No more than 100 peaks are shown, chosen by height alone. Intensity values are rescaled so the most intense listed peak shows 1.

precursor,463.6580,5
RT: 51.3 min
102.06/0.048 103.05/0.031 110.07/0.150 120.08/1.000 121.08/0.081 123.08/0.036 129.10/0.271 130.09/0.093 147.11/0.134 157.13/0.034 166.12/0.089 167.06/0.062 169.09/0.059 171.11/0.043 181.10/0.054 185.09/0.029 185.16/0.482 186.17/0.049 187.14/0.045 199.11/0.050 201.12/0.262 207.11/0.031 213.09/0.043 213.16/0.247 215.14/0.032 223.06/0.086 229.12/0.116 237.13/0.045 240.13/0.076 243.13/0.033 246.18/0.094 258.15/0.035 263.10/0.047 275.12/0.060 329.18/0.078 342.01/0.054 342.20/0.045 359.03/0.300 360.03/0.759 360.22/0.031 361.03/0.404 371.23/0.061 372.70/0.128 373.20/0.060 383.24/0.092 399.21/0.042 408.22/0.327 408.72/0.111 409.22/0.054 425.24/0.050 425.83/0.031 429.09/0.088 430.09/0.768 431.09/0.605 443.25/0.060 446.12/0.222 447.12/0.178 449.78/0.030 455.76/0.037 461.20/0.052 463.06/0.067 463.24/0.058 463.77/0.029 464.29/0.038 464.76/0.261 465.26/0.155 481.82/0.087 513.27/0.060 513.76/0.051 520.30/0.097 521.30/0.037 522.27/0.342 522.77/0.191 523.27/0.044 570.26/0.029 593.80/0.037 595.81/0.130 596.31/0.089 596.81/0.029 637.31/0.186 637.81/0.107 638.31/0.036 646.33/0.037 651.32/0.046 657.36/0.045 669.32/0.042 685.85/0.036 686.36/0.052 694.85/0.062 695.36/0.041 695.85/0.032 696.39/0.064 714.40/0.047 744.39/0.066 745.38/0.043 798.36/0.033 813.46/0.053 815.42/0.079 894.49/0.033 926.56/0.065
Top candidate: LVETLEKLPTFDLASHHHVK (99%)
Modifications: none | Chemical formula: C106H168N28O30 | Calculated monoisotopic mass: 2313.2481 Da | Cleavages seen: 15 of 19 | Protein's organism: Homo sapiens | Measured neutral mass: 2313.254 Da | Order taken from the database: L1-V2, L5-K7, D12-L13
Annotation: immonium E 102.06, immonium H 110.07, immonium F 120.08, immonium F isotope 121.08, y1-H2O 129.10, y1-NH3 130.09, y1 147.11, internal PT-CO 171.11, internal PT-H2O 181.10, a2 185.16, a2 isotope 186.17, internal TL-CO 187.14, internal PT 199.11, internal VE-CO 201.12, b2 213.16, internal TL 215.14, internal VE 229.12, internal HV 237.13, internal EK-H2O 240.13, internal LE 243.13, y2 246.18, internal EK 258.15, internal FD 263.10, internal HH 275.12, y5 2+ 329.18, b3 342.20, internal LEK 371.23, y6 2+ 372.70, y6 2+ isotope 373.20, y3 383.24, y7-H2O 2+ 399.21, y7 2+ 408.22, y7 2+ isotope 408.72, internal LASH 409.22, b4-H2O 425.24, b4 443.25, y8-H2O 2+ 455.76, internal PTFD 461.20, y9-H2O 2+ 513.27, y9-NH3 2+ 513.76, y4 520.30, y4 isotope 521.30, y9 2+ 522.27, y9 2+ isotope 522.77, y9 2+ 2nd isotope 523.27, y10 2+ 595.81, y10 2+ isotope 596.31, y10 2+ 2nd isotope 596.81, y11 2+ 646.33, y5 657.36, y12-H2O 2+ 685.85, y12 2+ 694.85, y12 2+ isotope 695.36, y12 2+ 2nd isotope 695.85, y6 744.39, y6 isotope 745.38, b7 813.46, y7 815.42, b8 926.56

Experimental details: Species sampled: Homo sapiens. Sample conditions: tag: TAP. Proteins were proteolysed with trypsin. MS/MS fragmentation: HCD.